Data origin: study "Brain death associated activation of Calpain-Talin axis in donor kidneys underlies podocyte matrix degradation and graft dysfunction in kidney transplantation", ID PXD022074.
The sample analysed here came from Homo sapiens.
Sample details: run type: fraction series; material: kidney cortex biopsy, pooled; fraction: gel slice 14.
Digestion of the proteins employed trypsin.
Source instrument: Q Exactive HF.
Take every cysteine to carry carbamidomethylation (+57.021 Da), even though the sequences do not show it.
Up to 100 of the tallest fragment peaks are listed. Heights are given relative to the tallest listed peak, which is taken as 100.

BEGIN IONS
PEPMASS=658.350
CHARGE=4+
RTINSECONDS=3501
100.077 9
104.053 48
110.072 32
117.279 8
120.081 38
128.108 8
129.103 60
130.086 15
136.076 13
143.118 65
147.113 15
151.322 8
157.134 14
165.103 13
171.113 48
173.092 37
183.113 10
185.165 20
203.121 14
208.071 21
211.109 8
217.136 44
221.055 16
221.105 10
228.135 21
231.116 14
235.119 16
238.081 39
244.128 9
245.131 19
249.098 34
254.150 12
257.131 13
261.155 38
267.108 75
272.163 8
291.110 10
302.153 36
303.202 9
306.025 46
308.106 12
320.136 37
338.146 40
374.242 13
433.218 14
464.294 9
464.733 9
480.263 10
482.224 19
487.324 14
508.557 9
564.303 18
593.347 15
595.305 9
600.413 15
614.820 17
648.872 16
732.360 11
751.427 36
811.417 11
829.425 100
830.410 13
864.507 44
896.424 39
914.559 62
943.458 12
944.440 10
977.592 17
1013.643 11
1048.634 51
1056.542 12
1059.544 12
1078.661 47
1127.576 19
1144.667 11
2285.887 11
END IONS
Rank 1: INKLM[Oxidation]NESLMLVTALNPHIGYDK (prob. 0.80) or INKLMNESLM[Oxidation]LVTALNPHIGYDK (prob. 0.15)
Same sequence; the site is what is uncertain.
Protein's organism: Homo sapiens; Measured neutral mass: 2629.371 Da
Fragment ions for the first candidate: 829.425 y_7, 129.103 y_1-H2O, 104.053 imm M, 110.072 imm H, 228.135 b_2, 482.224 y_4, 1127.576 y_10, 564.303 y_10 2+, 614.820 y_11 2+, 147.113 y_1, 130.086 y_1-NH3, 136.076 imm Y, 943.458 y_8, 1056.542 y_9, 1059.544 b_9, 732.360 y_6, 811.417 y_7-H2O, 595.305 y_5, 244.128 y_2-H2O, 464.733 b_8-H2O 2+, 211.109 b_2-NH3